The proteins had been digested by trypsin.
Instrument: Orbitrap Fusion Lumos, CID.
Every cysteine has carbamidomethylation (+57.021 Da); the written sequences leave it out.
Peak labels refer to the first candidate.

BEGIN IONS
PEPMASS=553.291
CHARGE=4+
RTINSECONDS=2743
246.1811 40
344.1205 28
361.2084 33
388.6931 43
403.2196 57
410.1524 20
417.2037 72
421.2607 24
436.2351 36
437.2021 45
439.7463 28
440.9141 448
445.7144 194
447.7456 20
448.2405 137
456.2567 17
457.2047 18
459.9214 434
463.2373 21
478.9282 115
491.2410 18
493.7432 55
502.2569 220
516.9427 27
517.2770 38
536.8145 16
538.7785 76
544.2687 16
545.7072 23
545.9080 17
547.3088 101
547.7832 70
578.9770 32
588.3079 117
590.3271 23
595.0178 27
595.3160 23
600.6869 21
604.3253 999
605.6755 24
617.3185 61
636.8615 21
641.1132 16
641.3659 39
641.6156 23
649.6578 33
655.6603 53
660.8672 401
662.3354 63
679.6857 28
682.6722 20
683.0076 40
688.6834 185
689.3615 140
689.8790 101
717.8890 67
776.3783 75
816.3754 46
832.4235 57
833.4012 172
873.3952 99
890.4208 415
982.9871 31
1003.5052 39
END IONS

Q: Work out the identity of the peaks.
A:
y2 +VK 246.1811
y3 +D 361.2084
y4 +S 448.2405
y5 +V 547.3088
y6 +D 662.3354
y7 +N 776.3783
y7^2 388.6931
y8 +G 833.4012
y8^2 417.2037
y9 +G 890.4208
y9^2 445.7144
y10 +L 1003.5052
y10^2 502.2569
b11^2 491.2410
b12^2 +I 547.7832
b13^2 +I 604.3253
b13^3 403.2196
b14^2 +L 660.8672
b14^3 440.9141
b15^3 +G 459.9214
b16^2 +G 717.8890
b16^3 478.9282
b17^3 +N 516.9427
b18^2 +D 832.4235
b19^3 +V 588.3079
b20^3 +S 617.3185
b21^2 +D 982.9871
b21^3 655.6603
b22^3 +V 688.6834
y8-NH3 816.3754
y9-NH3 873.3952
y9-NH3^2 437.2021
y10-NH3^2 493.7432
b12-H2O^2 538.7785
b13-H2O^2 595.3160
int(GGND) 344.1205
b17^3+i 517.2770

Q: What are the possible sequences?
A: DTKGGAGHGSLIILGGNDVSDVK (prob. 99%)